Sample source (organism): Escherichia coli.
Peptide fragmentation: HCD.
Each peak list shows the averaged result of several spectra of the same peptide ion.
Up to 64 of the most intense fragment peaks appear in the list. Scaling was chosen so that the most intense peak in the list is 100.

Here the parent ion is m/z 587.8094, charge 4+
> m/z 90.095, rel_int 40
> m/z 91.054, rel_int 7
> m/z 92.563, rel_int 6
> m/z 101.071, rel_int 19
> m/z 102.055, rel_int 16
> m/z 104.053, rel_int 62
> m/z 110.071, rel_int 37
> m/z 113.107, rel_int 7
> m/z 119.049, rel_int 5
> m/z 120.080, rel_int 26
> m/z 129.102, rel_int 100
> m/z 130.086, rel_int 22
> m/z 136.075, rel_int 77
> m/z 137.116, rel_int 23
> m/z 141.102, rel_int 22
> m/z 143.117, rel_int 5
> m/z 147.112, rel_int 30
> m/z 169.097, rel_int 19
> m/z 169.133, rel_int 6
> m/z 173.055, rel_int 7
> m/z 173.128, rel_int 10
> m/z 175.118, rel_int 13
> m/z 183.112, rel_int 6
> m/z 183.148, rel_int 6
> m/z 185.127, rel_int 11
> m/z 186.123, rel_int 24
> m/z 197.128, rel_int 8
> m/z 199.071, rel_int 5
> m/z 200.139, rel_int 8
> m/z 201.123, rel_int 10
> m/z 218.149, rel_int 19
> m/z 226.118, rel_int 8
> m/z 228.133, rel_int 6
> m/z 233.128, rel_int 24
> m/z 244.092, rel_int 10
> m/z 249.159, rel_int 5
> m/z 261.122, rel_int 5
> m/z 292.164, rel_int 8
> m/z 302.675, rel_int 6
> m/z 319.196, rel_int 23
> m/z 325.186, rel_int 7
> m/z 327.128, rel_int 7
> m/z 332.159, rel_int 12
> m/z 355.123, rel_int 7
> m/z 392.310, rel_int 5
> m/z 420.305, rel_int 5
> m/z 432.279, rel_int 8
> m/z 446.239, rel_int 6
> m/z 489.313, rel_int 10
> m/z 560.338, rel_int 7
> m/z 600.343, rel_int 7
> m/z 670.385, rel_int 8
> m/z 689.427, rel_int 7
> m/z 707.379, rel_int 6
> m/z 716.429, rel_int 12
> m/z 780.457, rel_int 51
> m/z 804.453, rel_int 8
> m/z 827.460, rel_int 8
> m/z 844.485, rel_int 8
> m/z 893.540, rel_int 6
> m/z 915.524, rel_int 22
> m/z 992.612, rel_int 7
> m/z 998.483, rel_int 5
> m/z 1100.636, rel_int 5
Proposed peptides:
- MPYKGSVENGAYK(+8.01)AQGVQLTAK, probability 0.90
Calculated mass: 2347.2086 Da | Bonds covered: 9 of 21 | Order not fixed by the main ion series: M1-P2, Y3-K13, G16-V17
Labelled peaks:
> m/z 90.095, rel_int 40, label unknown
> m/z 91.054, rel_int 7, label unknown
> m/z 92.563, rel_int 6, label unknown
> m/z 101.071, rel_int 19, label immonium Q
> m/z 102.055, rel_int 16, label immonium E
> m/z 104.053, rel_int 62, label immonium M
> m/z 110.071, rel_int 37, label unknown
> m/z 113.107, rel_int 7, label unknown
> m/z 119.049, rel_int 5, label unknown
> m/z 120.080, rel_int 26, label unknown
> m/z 129.102, rel_int 100, label y1-H2O
> m/z 130.086, rel_int 22, label y1-NH3
> m/z 136.075, rel_int 77, label immonium Y
> m/z 137.116, rel_int 23, label unknown
> m/z 141.102, rel_int 22, label unknown
> m/z 143.117, rel_int 5, label unknown
> m/z 147.112, rel_int 30, label y1
> m/z 169.097, rel_int 19, label unknown
> m/z 169.133, rel_int 6, label unknown
> m/z 173.055, rel_int 7, label unknown
> m/z 173.128, rel_int 10, label unknown
> m/z 175.118, rel_int 13, label unknown
> m/z 183.112, rel_int 6, label unknown
> m/z 183.148, rel_int 6, label unknown
> m/z 185.127, rel_int 11, label unknown
> m/z 186.123, rel_int 24, label unknown
> m/z 197.128, rel_int 8, label unknown
> m/z 199.071, rel_int 5, label unknown
> m/z 200.139, rel_int 8, label y2-H2O
> m/z 201.123, rel_int 10, label y2-NH3
> m/z 218.149, rel_int 19, label y2
> m/z 226.118, rel_int 8, label unknown
> m/z 228.133, rel_int 6, label unknown
> m/z 233.128, rel_int 24, label unknown
> m/z 244.092, rel_int 10, label unknown
> m/z 249.159, rel_int 5, label unknown
> m/z 261.122, rel_int 5, label unknown
> m/z 292.164, rel_int 8, label unknown
> m/z 302.675, rel_int 6, label unknown
> m/z 319.196, rel_int 23, label y3
> m/z 325.186, rel_int 7, label unknown
> m/z 327.128, rel_int 7, label unknown
> m/z 332.159, rel_int 12, label unknown
> m/z 355.123, rel_int 7, label unknown
> m/z 392.310, rel_int 5, label unknown
> m/z 420.305, rel_int 5, label unknown
> m/z 432.279, rel_int 8, label y4
> m/z 446.239, rel_int 6, label PYKG internal
> m/z 489.313, rel_int 10, label unknown
> m/z 560.338, rel_int 7, label y5
> m/z 600.343, rel_int 7, label unknown
> m/z 670.385, rel_int 8, label unknown
> m/z 689.427, rel_int 7, label unknown
> m/z 707.379, rel_int 6, label y20^3
> m/z 716.429, rel_int 12, label y7
> m/z 780.457, rel_int 51, label unknown
> m/z 804.453, rel_int 8, label unknown
> m/z 827.460, rel_int 8, label y8-NH3
> m/z 844.485, rel_int 8, label y8
> m/z 893.540, rel_int 6, label unknown
> m/z 915.524, rel_int 22, label y9
> m/z 992.612, rel_int 7, label unknown
> m/z 998.483, rel_int 5, label unknown
> m/z 1100.636, rel_int 5, label unknown